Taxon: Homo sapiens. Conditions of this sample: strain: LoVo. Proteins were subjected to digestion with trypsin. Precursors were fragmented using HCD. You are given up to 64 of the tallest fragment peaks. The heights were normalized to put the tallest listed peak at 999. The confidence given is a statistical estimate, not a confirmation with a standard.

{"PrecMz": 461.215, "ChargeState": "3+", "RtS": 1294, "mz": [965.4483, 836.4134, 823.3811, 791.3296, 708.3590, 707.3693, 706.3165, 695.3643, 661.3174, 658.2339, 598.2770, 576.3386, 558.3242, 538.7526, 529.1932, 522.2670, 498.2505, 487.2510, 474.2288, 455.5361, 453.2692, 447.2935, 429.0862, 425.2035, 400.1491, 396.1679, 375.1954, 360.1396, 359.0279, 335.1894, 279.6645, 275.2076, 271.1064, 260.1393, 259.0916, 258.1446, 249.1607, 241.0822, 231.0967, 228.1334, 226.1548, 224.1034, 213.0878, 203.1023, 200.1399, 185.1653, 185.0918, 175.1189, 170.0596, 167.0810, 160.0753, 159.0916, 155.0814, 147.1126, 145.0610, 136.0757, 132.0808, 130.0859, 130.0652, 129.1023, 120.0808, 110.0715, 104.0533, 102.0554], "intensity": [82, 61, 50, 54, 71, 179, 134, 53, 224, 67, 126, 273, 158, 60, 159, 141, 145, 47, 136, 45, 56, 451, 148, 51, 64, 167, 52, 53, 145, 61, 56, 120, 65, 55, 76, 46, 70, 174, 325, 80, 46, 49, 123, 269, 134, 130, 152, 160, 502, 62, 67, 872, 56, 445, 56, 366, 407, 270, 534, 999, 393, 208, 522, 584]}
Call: WTEEEMETAKK (confidence 99%)
Modified residues: none; Chemical formula: C59H92N14O22S; Share of listed intensity explained: 46%; Source protein: Nuclear receptor corepressor 2 (NCOR2, Q9Y618); Residues the ladder does not order: T2-E3, T8-A9
Annotation:
ion	m/z
y(1)	147.11
y(2)	275.21
y(4)	447.29
y(5)	576.34
y(6)	707.37
y(7)	836.41
y(8)	965.45
y(10)++	598.28
y(1)-H2O	129.10
y(1)-NH3	130.09
y(5)-H2O	558.32
y(5)-H2O++	279.66
y(8)-H2O++	474.23
y(9)-H2O++	538.75
a(2)	260.14
precursor-NH3+++	455.54
int TEE	360.14
Imm-E	102.06
Imm-M	104.05
Imm-W	159.09